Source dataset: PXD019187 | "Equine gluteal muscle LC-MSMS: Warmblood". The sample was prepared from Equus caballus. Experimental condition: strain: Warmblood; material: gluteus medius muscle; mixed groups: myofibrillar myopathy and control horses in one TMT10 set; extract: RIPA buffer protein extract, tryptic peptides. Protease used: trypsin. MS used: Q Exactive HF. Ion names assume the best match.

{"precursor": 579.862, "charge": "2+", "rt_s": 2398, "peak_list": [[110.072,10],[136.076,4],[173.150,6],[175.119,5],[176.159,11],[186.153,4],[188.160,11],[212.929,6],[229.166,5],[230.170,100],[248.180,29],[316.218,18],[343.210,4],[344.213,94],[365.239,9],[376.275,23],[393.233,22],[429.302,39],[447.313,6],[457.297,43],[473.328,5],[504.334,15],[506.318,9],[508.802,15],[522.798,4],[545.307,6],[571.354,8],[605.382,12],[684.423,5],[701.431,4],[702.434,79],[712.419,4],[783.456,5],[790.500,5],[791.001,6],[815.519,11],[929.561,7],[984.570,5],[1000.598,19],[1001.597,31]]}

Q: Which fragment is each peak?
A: 376.275 = y1 +K(+229.16) | 447.313 = y2 +A | 504.334 = y3 +G | 605.382 = y4 +T | 702.434 = y5 +P | 815.519 = y6 +L | 344.213 = b1 +(+229.16)-N | 457.297 = b2 +L | 712.419 = b5 +PTG | 783.456 = b6 +A | 684.423 = y5-H2O | 343.210 = y5-NH3²⁺ | 316.218 = a1 | 429.302 = a2 | 571.354 = parent-NH3²⁺ | 230.170 = intact tag

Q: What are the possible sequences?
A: (+229.16)-NLPTGAK(+229.16)
Probability correct: 99%
Alternatives: -

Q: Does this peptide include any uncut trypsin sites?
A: No missed sites.

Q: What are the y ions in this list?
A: y1, y2, y3, y4, y5 and y6.

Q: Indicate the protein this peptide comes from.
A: Myosin-binding protein C, fast-type (MYBPC2, A0A3Q2KR66), residues 869 to 875.